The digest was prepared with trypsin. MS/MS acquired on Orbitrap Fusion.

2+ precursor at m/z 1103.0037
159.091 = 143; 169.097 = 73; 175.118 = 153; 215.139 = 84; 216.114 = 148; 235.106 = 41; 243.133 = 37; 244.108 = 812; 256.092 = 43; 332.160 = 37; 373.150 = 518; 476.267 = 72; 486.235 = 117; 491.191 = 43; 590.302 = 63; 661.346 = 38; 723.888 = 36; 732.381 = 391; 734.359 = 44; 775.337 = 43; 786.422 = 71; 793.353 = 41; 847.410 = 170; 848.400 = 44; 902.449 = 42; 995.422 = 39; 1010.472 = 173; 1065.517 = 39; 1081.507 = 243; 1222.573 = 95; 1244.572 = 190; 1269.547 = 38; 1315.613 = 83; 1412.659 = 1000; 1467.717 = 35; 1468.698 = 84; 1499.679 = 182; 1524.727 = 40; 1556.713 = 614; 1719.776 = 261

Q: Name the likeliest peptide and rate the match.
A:
- GWELYGSPAYAYDAANGIMR (99%)

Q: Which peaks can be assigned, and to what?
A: 1412.659 (y13), 244.108 (b2), 1556.713 (y15), 373.150 (b3), 732.381 (y7), 1719.776 (y16), 1081.507 (y10), 1244.572 (y11), 1010.472 (y9), 847.410 (y8), 175.118 (y1), 216.114 (a2), 159.091 (Imm-W), 486.235 (b4), 215.139 (internal EL-CO), 1315.613 (y12), 169.097 (internal PA), 476.267 (y4), 590.302 (y5), 775.337 (b7-H2O), 793.353 (b7), 235.106 (internal AY), 661.346 (y6), 243.133 (internal EL), 332.160 (internal PAY)